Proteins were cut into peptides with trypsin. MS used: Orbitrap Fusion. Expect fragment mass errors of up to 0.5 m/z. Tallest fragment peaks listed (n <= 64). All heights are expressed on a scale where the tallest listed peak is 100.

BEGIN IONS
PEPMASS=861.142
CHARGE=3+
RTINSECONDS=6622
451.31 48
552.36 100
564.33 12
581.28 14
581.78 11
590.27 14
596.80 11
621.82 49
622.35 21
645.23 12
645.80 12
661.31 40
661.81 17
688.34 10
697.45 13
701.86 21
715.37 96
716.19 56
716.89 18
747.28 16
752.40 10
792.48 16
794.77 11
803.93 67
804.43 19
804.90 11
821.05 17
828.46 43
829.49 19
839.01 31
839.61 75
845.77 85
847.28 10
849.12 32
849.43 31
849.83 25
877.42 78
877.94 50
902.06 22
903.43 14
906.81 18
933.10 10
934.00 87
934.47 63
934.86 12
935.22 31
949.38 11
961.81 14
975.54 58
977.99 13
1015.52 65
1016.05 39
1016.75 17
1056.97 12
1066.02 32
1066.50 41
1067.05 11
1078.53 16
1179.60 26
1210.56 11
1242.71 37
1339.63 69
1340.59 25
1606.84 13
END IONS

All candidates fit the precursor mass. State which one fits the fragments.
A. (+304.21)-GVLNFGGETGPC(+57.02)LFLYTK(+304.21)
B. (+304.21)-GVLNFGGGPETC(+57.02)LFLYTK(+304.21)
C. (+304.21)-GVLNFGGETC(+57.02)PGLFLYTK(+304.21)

C
Matched ions (b and y): 13 for A, 9 for B and 16 for C.

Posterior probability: 99%
Interpreted peaks: y2 552.36, y3 715.37, b15(2+) 934.00, y12(2+) 845.77, b14(2+) 877.42, b10 1339.63, b13(2+) 803.93, b16(2+) 1015.52, y5 975.54, y3+i 716.19, y8(2+) 621.82, y1 451.31, y4 828.46, b17(2+) 1066.50, b10-18(2+) 661.31, y8 1242.71, b9 1179.60, b10+i 1340.59, y9(2+) 701.86, y4+i 829.49, b8 1078.53, b12(2+) 747.28, b9-18(2+) 581.28, b9(2+) 590.27, y3-18 697.45, b13 1606.84, b17-18(2+) 1056.97, b7 949.38, b4 688.34, y10(2+) 752.40